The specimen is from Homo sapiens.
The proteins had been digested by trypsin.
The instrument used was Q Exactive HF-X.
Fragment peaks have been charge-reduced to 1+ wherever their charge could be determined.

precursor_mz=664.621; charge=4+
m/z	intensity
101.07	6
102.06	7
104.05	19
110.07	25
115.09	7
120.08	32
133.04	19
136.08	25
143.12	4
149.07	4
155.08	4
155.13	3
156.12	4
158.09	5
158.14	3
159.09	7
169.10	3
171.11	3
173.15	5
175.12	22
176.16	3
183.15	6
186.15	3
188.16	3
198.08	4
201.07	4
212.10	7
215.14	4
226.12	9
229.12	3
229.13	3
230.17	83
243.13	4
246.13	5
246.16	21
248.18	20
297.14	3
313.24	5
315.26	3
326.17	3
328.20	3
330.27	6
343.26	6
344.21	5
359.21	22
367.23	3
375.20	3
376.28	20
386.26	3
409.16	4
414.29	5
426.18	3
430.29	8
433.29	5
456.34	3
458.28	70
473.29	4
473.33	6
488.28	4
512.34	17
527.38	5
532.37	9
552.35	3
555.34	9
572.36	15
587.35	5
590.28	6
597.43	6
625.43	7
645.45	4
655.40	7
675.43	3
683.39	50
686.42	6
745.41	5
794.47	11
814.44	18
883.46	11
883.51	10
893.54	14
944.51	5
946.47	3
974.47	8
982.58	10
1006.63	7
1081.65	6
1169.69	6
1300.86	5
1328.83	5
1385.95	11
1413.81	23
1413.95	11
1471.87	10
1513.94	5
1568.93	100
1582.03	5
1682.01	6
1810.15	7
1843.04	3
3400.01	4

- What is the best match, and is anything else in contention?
  [TMT6plex]-EVPQMC[Carbamidomethyl]IPGK[TMT6plex]IEEVVLEAR, 0.99

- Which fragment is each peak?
  175.12: y1+, 246.16: y2+, 375.20: y3+, 488.28: y4+, 587.35: y5+, 686.42: y6+, 944.51: y8+, 1471.87: y11+, 1568.93: y12+, 1682.01: y13+, 359.21: b1+, 458.28: b2+, 555.34: b3+, 683.39: b4+, 814.44: b5+, 974.47: b6+, 158.09: y1-NH3+, 229.13: y2-NH3+, 430.29: a2+, 655.40: a4+, 946.47: a6+, 512.34: int(PGK[TMT6plex]), 625.43: int(IPGK[TMT6plex]), 883.51: int(PGK[TMT6plex]IEE), 101.07: Imm-Q, 102.06: Imm-E, 104.05: Imm-M, 133.04: Imm-C(cam), 230.17: cleaved tag